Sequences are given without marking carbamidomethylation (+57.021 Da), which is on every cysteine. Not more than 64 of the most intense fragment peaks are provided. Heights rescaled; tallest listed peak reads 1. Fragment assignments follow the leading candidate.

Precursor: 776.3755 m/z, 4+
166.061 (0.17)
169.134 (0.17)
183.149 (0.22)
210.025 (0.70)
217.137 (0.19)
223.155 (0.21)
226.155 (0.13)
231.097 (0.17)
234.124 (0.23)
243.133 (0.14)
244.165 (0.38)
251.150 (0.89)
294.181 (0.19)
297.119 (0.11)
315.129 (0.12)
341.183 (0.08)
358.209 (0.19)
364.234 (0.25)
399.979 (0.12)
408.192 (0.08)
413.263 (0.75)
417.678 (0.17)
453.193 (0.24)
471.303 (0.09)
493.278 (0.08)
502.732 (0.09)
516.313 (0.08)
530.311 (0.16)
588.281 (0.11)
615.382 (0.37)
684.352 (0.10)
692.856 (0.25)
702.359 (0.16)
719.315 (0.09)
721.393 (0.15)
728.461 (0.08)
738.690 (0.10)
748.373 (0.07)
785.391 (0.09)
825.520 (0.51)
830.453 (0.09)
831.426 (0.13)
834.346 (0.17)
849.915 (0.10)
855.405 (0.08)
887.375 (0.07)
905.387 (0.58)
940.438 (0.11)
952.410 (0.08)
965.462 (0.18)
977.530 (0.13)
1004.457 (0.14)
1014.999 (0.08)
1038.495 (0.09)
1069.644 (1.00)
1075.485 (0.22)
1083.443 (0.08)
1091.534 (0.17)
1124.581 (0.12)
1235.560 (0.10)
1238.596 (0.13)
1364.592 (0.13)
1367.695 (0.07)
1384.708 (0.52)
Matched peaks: 294.181: y2 +FK; 530.311: y4 +HV; 702.359: y6 +GD; 830.453: y7 +K; 977.530: y8 +F; 1124.581: y9 +F; 1384.708: y11 +PY; 692.856: y11++; 785.391: y13++ +GQ; 849.915: y14++ +E; 588.281: b5; 719.315: b6 +M; 834.346: b7 +D; 417.678: b7++; 905.387: b8 +A; 453.193: b8++; 1004.457: b9 +V; 502.732: b9++; 1075.485: b10 +A; 684.352: y6-H2O; 1367.695: y11-NH3; 748.373: y12-NH3++; 887.375: b8-H2O; 297.119: internal-EGQ-H2O; 315.129: internal-EGQ; 408.192: internal-PYF
Best match: CKGLEMDAVAVTEEGQPYFFKGDHVFK (99%)
Elemental formula: C140H208N34O42S2
Theoretical neutral mass: 3101.4627 Da
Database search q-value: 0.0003
Protein match: Hemopexin (hpxa, A0A1S3PQV6)
Species: Salmo salar
Order not fixed by the main ion series: C1-E5, V11-E13, G15-Q16, P17-Y18, G22-D23, H24-V25, F26-K27

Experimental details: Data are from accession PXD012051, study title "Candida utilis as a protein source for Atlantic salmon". Sampled organism(s): Salmo salar. The sample: material: blood plasma. The proteins had been digested by trypsin. MS used: Q Exactive.